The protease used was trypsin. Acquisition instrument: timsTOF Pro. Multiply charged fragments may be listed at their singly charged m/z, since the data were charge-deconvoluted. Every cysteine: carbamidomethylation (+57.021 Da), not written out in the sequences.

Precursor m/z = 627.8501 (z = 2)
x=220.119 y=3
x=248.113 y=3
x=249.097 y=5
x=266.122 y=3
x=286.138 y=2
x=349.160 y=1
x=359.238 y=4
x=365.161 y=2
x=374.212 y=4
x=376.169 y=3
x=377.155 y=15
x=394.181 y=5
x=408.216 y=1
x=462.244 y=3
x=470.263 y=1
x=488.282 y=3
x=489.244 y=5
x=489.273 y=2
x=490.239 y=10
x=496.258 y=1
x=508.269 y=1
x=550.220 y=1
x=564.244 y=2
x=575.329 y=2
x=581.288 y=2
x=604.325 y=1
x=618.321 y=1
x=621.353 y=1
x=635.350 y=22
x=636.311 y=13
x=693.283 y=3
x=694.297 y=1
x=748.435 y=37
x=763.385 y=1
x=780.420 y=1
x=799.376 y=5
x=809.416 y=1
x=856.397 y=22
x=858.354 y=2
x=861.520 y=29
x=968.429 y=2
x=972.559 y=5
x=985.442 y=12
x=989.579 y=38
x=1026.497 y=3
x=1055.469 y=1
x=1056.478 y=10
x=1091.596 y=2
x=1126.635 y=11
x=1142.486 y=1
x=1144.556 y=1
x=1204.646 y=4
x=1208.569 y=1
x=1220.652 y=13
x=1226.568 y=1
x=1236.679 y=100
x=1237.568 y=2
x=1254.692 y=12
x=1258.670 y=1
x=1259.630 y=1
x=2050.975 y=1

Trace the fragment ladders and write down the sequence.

The precursor has m/z 627.8501 and charge 2+, which gives a neutral mass of 1253.686 Da.

The y series goes from the C-terminus, and its starting value is water plus a proton (19.018):
y? 359.238: +340.220 = a stretch that the mass alone does not identify
y? 488.282: +129.044 = E
y? 635.350: +147.068 = F
y? 748.435: +113.085 = L/I
y? 861.520: +113.085 = L/I
y? 989.579: +128.059 = Q
y? 1126.635: +137.056 = H
Subtract the last y ion from the whole peptide (MH+): 128.06 = Q

b series, read from the N-terminus, beginning at a proton (1.007):
b2 266.122: +265.115 = a gap that may be H + Q (this step gives no order)
b3 394.181: +128.059 = Q

So far the sequence reads QHQLLFE<340.220>, with masses in place of the unread parts. Leu and Ile weigh the same, so both are written L.

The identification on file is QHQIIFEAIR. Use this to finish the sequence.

AIR accounts for the 340.220 gap (calc. 340.222).
The peptide's calculated mass is 1253.688 Da.

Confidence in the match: very strong
Explained peaks: 248.113 = b2-H2O | 249.097 = b2-NH3 | 266.122 = b2 | 359.238 = y3 | 376.169 = b3-H2O | 377.155 = b3-NH3 | 394.181 = b3 | 470.263 = y4-H2O | 488.282 = y4 | 490.239 = b4-NH3 | 618.321 = y5-NH3 | 635.350 = y5 | 748.435 = y6 | 861.520 = y7 | 972.559 = y8-NH3 | 989.579 = y8 | 1126.635 = y9 | 1254.692 = parent